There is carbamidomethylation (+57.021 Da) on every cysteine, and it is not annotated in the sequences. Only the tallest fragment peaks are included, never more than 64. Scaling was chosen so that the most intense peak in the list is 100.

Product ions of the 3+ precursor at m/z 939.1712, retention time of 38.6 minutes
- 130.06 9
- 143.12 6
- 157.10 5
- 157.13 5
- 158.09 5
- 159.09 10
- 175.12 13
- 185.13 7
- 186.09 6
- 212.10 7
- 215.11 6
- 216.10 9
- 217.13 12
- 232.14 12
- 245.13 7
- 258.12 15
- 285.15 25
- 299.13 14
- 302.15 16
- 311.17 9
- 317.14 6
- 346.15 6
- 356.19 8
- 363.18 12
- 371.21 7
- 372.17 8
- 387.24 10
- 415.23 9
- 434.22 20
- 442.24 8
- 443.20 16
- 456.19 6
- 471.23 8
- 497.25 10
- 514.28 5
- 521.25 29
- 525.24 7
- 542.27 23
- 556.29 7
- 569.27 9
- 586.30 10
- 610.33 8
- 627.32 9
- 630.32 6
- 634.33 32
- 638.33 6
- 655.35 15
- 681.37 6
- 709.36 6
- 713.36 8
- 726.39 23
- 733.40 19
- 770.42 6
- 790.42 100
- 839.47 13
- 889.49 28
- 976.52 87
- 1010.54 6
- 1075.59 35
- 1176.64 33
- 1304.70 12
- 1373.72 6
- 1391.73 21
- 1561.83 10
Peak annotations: 175.12 (y(1) +R); 232.14 (y(2) +G); 363.18 (y(3) +M); 434.22 (y(4) +A); 521.25 (y(5) +S); 634.33 (y(6) +I); 733.40 (y(7) +V); 790.42 (y(8) +G); 889.49 (y(9) +V); 976.52 (y(10) +S); 1075.59 (y(11) +V); 1176.64 (y(12) +T); 1304.70 (y(13) +Q); 1391.73 (y(14) +S); 1561.83 (y(16) +GL); 157.10 (b(2) +VG); 285.15 (b(3) +Q); 471.23 (b(4) +W); 542.27 (b(5) +A); 655.35 (b(6) +I); 726.39 (b(7) +A); 839.47 (b(8) +I); 1010.54 (b(10) +GN); 158.09 (y(1)-NH3); 215.11 (y(2)-NH3); 346.15 (y(3)-NH3); 1373.72 (y(14)-H2O); 525.24 (b(5)-NH3); 638.33 (b(6)-NH3); 709.36 (b(7)-NH3); 514.28 (a(5)); 157.13 (internal AI-CO); 185.13 (internal AI); 186.09 (internal GQ); 212.10 (internal NP); 216.10 (internal SQ); 217.13 (internal PF-CO); 245.13 (internal PF); 258.12 (internal WA); 299.13 (internal SQT-H2O); 302.15 (internal PFG); 317.14 (internal SQT); 356.19 (internal AIGN); 371.21 (internal WAI); 372.17 (internal GQW); 415.23 (internal PFGL); 442.24 (internal WAIA); 443.20 (internal GQWA); 630.32 (internal PFGLSQ); 159.09 (W immonium)
ID: VGQWAIAIGNPFGLSQTVSVGVISAMGR
P(correct): 99%
Modified residues: none; Formula: C126H203N35O36S; Monoisotopic mass: 2814.4851 Da; Error: +2.4 ppm; Share of listed intensity explained: 88%; Backbone bonds with an ion: 23 of 27; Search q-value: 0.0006; Taxon: Kuenenia stuttgartiensis; Measured neutral mass: 2814.492 Da; Order not fixed by the main ion series: V1-G2, G9-N10, P11-F12, G13-L14

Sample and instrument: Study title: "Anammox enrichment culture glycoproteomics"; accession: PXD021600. The study covers Candidatus Kuenenia stuttgartensis and Candidatus Brocadia sapporoensis. Proteolysis: trypsin. MS instrument: Q Exactive | fragmentation: HCD.